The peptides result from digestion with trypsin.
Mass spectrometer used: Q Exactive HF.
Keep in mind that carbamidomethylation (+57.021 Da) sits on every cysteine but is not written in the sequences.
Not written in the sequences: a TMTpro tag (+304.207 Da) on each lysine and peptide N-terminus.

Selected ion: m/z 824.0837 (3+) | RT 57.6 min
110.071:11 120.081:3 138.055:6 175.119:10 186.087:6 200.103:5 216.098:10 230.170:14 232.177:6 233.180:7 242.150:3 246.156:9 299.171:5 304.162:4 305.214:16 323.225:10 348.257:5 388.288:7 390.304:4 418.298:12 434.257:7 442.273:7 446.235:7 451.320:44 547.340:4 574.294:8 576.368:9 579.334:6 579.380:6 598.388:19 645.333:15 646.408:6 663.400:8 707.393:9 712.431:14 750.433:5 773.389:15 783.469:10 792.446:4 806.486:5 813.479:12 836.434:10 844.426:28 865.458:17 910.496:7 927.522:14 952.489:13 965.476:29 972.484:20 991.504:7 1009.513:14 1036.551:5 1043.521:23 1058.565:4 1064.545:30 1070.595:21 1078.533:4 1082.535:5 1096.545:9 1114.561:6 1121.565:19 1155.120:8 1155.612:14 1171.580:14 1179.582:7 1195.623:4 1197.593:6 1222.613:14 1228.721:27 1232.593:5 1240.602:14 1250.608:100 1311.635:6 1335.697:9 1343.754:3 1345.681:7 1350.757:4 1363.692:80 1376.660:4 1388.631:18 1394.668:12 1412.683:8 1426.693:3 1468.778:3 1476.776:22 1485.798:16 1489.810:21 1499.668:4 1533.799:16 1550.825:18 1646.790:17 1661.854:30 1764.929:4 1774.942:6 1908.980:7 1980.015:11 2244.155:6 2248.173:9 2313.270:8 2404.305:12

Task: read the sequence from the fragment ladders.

The precursor at m/z 824.0837, charge 3+, has a neutral mass of 2469.229 Da.

The y ladder begins at 19.018 (water plus a proton) and is read from the C-terminus:
y1 451.320: +432.302 = K(+304.21)
y2 598.388: +147.068 = F
y3 712.431: +114.043 = N
y4 813.479: +101.048 = T
y5 927.522: +114.043 = N
y6 1058.565: +131.043 = M
Spacing between the final y ion and MH+: 1411.67 = a gap, left open

b series read N-terminus first; origin at a proton (1.007):
b1 418.298: +417.291 = L/I with the terminal +304.21
b3 576.368: +158.070 = a gap (could be A + S, or G + T, in either order)
b4 663.400: +87.032 = S
b5 750.433: +87.033 = S
b6 865.458: +115.025 = D
b7 952.489: +87.031 = S
b8 1009.513: +57.024 = G
b9 1096.545: +87.032 = S
b10 1197.593: +101.048 = T
b11 1311.635: +114.042 = N
b12 1412.683: +101.048 = T

So far the sequence reads L<158.070>SSDSGSTNTMNTNFK, with masses in place of the unread parts. L stands for leucine or isoleucine, which have the same mass.

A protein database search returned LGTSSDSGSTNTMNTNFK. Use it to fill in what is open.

158.070: GT, 158.069 by calculation
The peptide's calculated mass is 2469.230 Da.

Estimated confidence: 99%
What each peak is: 451.320 [y1], 598.388 [y2], 865.458 [b6], 305.214 [cleaved tag], 927.522 [y5], 1009.513 [b8], 712.431 [y3], 952.489 [b7], 418.298 [b1], 813.479 [y4], 1394.668 [b12-H2O], 576.368 [b3], 1096.545 [b9], 663.400 [b4], 1412.683 [b12], 910.496 [y5-NH3], 991.504 [b8-H2O], 1179.582 [b10-H2O], 1197.593 [b10], 1311.635 [b11], 750.433 [b5], 1078.533 [b9-H2O], 390.304 [a1], 1058.565 [y6], 120.081 [imm(F)]